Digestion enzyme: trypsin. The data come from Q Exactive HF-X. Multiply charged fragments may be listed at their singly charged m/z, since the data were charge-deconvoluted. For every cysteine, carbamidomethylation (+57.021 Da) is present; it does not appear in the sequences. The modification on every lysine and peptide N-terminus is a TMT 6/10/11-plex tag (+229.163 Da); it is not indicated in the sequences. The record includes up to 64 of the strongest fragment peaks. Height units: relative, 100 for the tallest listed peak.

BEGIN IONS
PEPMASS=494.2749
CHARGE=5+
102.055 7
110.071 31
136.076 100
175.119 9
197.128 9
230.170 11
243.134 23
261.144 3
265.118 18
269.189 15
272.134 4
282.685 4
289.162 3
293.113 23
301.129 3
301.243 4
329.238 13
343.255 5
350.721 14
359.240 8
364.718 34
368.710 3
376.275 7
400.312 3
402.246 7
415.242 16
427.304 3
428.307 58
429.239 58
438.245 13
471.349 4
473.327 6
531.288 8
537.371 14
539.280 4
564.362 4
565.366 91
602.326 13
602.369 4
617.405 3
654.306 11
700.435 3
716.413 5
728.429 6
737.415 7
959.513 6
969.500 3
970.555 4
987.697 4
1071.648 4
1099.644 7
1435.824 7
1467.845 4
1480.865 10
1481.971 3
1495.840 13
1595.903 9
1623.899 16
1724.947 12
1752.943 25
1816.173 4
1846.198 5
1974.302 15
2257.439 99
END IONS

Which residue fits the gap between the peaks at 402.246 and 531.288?
The observed gap, 129.042, agrees with the residue mass of glutamate (E), 129.043.

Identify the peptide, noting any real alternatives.
1. HGDDLRNTKQEIAEINR - near certain, 99%

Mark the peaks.
imm E = 102.055, imm H = 110.071, y1 = 175.119, tag ion = 230.170, y2-NH3 = 272.134, y2 = 289.162, y3 = 402.246, y4 = 531.288, b3 = 539.280, y5 = 602.326, b4 = 654.306, a9 = 1467.845, b9 = 1495.840, a10 = 1595.903, b10 = 1623.899, a11 = 1724.947, b11 = 1752.943

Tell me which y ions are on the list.
y1, y2, y3, y4 and y5.

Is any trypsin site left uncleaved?
Yes, 2; the enzyme did not cut after R6 and K9.